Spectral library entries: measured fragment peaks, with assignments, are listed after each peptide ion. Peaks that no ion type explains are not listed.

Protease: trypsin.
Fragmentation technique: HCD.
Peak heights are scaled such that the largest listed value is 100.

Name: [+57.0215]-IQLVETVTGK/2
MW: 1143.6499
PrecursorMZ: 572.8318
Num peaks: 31
84.044 3 imm E-H2O
84.080 9 imm K-NH3
86.096 24 imm L/I
101.071 3 imm Q
129.102 15 y1-H2O+
130.086 4 y1-NH3+
143.117 100 a1+
147.112 5 y1+
171.113 1 b1+
173.128 2 int. TV-CO
183.112 2 int. TV-H2O
185.164 4 int. LV-CO
186.123 2 y2-H2O+
201.123 9 int. TV
204.133 5 y2+
213.159 3 int. LV
229.117 2 int. VE
242.149 1 int. QL
271.175 2 a2+
299.170 16 b2+
305.181 11 y3+
312.153 3 int. VET-H2O
330.165 1 int. VET
404.248 2 y4+
412.254 4 b3+
505.296 3 y5+
616.328 2 y6-H2O+
634.337 4 y6+
733.405 6 y7+
846.489 7 y8+
957.522 2 y9-NH3+
Confidence: high